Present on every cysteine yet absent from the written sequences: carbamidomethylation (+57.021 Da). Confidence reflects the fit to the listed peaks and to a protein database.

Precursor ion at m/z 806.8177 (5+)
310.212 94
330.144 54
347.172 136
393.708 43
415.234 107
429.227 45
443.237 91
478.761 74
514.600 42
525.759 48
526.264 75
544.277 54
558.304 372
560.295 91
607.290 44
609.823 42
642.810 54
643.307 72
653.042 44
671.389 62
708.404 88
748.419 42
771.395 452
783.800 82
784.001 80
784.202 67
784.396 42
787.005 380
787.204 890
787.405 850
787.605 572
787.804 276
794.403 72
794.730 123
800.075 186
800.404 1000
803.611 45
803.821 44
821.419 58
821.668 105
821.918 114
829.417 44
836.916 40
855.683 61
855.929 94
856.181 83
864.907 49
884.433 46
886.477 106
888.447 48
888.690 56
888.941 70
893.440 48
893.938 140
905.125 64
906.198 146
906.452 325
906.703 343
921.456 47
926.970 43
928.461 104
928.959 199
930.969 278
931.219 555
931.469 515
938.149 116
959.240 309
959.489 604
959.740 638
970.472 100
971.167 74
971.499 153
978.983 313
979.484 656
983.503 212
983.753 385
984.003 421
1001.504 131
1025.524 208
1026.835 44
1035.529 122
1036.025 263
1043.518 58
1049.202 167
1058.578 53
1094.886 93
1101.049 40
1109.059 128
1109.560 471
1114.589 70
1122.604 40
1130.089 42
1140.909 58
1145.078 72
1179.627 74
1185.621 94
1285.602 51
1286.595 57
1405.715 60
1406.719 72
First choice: VPLVAMHHAYVVTERIEGIQNMPNVRDHDASVYLR, 0.90
Elemental formula: C177H281N53O51S2
Theoretical neutral mass: 4029.0465 Da
Mass error: +1.4 ppm
Intensity explained: 29%
Bond coverage: 13 of 34
Species: Mus musculus
Precursor neutral mass: 4029.052 Da
Identified fragments:
* 787.204 = y34^5+ 13C
* 787.405 = y34^5+ 13C2
* 787.605 = y34^5+ 13C3
* 771.395 = y13^2+
* 787.005 = y34^5+
* 1025.524 = y26^3+
* 1049.202 = y27^3+
* 971.499 = y25^3+ 13C
* 893.938 = y15^2+
* 938.149 = y24^3+
* 310.212 = b3
* 1094.886 = y28^3+
* 560.295 = b10^2+
* 443.237 = b8^2+
* 708.404 = y6
* 1179.627 = b21^2+
* 478.761 = b9^2+
* 971.167 = y25^3+
* 1406.719 = y24^2+
* 905.125 = y23^3+
* 1058.578 = b19^2+
* 609.823 = b11^2+
* 514.600 = y13^3+
* 748.419 = b7
* 1122.604 = b20^2+
* 836.916 = y14^2+

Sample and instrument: The sample material stems from Mus musculus. Digestion: trypsin. Instrument used: Q Exactive. Fragmentation used: HCD.